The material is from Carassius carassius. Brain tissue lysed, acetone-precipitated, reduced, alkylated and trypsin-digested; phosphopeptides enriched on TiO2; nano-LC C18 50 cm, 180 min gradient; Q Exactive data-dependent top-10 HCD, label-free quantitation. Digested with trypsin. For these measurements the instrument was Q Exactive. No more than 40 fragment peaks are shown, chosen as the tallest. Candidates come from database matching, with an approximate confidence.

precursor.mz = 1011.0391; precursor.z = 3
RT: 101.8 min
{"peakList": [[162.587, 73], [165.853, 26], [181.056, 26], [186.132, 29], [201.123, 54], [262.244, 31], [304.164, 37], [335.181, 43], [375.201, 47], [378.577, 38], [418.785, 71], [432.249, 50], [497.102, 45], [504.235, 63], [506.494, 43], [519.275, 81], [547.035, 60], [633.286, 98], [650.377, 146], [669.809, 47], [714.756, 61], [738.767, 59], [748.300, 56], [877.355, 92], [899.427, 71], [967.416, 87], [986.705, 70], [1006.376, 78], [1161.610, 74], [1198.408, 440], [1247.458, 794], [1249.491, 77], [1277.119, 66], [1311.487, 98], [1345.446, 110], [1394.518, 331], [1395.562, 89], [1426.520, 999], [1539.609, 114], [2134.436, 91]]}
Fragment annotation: {"y2": 304.164, "y3": 375.201, "y4": 504.235, "y5": 633.286, "y6": 748.300, "y7": 877.355, "y8": 1006.376, "y11": 1345.446, "b11": 1198.408, "b12": 1311.487, "b13": 1426.520, "b14": 1539.609, "y11-H3PO4": 1247.458, "y12-H3PO4": 1394.518}
Possible identities:
#1 KHNGADDDDDDIDLFGS[+79.9663]DEEDEEAER - high
Chemical formula: C117H172N33O60P
Precursor error: -6.8 ppm
Intensity explained: 68%
Backbone bonds with an ion: 12 of 25
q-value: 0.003
Precursor neutral mass: 3030.095 Da